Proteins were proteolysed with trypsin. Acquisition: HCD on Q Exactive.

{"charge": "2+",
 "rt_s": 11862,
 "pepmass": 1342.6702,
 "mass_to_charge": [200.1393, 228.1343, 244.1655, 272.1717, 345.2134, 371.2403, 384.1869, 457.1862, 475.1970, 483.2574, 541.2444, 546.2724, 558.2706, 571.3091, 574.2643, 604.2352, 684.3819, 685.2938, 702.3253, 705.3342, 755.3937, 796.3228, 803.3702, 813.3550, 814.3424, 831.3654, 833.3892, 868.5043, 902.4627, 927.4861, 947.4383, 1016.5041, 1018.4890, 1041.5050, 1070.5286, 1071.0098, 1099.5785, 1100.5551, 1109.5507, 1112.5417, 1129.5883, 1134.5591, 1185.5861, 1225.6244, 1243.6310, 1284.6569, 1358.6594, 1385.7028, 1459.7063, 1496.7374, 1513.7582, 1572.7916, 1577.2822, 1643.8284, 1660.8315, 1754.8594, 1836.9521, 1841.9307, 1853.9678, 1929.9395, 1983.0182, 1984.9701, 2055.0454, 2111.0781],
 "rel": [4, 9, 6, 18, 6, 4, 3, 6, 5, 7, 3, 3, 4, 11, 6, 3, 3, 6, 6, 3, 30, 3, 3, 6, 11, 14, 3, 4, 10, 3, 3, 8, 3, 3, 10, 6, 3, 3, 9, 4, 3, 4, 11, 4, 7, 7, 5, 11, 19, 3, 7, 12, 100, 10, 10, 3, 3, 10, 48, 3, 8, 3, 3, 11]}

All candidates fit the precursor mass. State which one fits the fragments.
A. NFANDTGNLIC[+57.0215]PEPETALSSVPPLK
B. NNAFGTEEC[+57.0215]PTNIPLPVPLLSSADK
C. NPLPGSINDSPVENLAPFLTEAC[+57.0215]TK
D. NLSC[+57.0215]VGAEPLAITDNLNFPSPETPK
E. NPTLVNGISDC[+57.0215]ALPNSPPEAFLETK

Choice D (NLSC[+57.0215]VGAEPLAITDNLNFPSPETPK). Matching the b and y ions to the spectrum gives 2 for A, 0 for B, 0 for C, 26 for D and 0 for E.

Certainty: confident
Labelled peaks: 200.1393 -> a2, 228.1343 -> b2, 244.1655 -> y2, 345.2134 -> y3, 457.1862 -> b4-18, 475.1970 -> b4, 546.2724 -> a5, 571.3091 -> y5, 574.2643 -> b5, 685.2938 -> b7-17, 702.3253 -> b7, 755.3937 -> y7, 803.3702 -> a8, 813.3550 -> b8-18, 814.3424 -> b8-17, 831.3654 -> b8, 902.4627 -> y8, 927.4861 -> y17^2, 1016.5041 -> y9, 1041.5050 -> b10, 1112.5417 -> b11, 1129.5883 -> y10, 1185.5861 -> y22^2, 1225.6244 -> b12, 1243.6310 -> y11, 1358.6594 -> y12, 1459.7063 -> y13, 1572.7916 -> y14, 1643.8284 -> y15, 1836.9521 -> y17-17, 1853.9678 -> y17, 1929.9395 -> b18, 1983.0182 -> y18, 2111.0781 -> y20